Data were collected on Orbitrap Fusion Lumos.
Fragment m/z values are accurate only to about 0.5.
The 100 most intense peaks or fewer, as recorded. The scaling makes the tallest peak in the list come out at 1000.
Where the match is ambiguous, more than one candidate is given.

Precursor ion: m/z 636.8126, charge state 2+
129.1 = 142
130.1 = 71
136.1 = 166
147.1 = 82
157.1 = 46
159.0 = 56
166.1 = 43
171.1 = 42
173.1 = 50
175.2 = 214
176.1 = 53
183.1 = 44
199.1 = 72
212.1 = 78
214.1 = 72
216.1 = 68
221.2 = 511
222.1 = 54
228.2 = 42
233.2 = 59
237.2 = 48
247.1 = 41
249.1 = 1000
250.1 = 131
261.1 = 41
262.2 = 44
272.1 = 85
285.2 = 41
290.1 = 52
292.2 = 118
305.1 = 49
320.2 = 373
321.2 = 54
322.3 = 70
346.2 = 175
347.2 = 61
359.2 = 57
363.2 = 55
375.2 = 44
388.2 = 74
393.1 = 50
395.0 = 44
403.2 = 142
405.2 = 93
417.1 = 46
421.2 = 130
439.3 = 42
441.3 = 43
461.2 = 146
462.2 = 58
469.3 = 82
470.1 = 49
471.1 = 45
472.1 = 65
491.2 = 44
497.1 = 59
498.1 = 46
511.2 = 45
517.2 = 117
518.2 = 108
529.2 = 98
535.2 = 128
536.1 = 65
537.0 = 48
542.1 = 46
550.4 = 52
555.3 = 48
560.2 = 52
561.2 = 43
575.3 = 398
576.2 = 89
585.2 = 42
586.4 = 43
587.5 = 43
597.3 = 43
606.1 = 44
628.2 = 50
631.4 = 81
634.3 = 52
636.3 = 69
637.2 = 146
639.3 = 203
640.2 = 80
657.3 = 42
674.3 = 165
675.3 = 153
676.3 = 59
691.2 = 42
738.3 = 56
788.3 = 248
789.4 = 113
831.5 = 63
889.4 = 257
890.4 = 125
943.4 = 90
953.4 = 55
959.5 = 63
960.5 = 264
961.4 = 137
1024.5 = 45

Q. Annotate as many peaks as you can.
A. 157.1 = y1-H2O; 175.2 = y1; 221.2 = a2; 249.1 = b2; 292.2 = a3; 305.1 = y2-NH3; 320.2 = b3; 322.3 = y2; 346.2 = b7 2+; 393.1 = a4; 403.2 = b4-H2O; 421.2 = b4; 469.3 = y3; 517.2 = b5-H2O; 535.2 = b5; 634.3 = b6; 639.3 = y5; 640.2 = y5 M+1; 674.3 = b7-NH3; 738.3 = y6; 953.4 = y8; 1024.5 = y9

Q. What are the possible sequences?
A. (-17.03)-QHATNVGIM(+15.99)FR
How sure: almost certain